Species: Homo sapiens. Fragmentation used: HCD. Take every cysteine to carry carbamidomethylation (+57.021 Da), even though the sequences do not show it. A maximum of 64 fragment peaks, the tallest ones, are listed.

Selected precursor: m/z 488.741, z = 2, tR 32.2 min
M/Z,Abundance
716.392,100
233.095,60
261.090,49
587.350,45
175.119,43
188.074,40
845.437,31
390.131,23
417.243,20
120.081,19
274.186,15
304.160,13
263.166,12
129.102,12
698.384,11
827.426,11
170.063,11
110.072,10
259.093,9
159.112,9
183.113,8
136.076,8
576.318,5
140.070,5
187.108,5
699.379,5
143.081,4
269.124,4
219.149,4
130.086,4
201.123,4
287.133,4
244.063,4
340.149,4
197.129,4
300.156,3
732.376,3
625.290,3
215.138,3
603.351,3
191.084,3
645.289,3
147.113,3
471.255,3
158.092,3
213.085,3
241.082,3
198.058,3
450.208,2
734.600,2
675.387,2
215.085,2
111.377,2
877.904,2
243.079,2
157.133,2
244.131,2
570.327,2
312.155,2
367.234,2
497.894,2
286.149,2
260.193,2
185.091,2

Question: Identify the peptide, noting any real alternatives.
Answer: MEEVAIER - 99%

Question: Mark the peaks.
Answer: y1-NH3 at 158.09; y1 at 175.12; a2 at 233.10; int(EE-H2O) at 241.08; b2-H2O at 243.08; int(EE) at 259.09; b2 at 261.09; y2-H2O at 286.15; y2-NH3 at 287.13; int(EVA) at 300.16; y2 at 304.16; b3 at 390.13; y3 at 417.24; y4-NH3 at 471.26; y5-NH3 at 570.33; y5 at 587.35; y6-H2O at 698.38; y6 at 716.39; y7-H2O at 827.43; y7 at 845.44

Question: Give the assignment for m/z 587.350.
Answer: That peak, m/z 587.350, is y5: the last 5 residues (VAIER), charge 1+.

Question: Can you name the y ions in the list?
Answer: y1, y2, y3, y5, y6 and y7.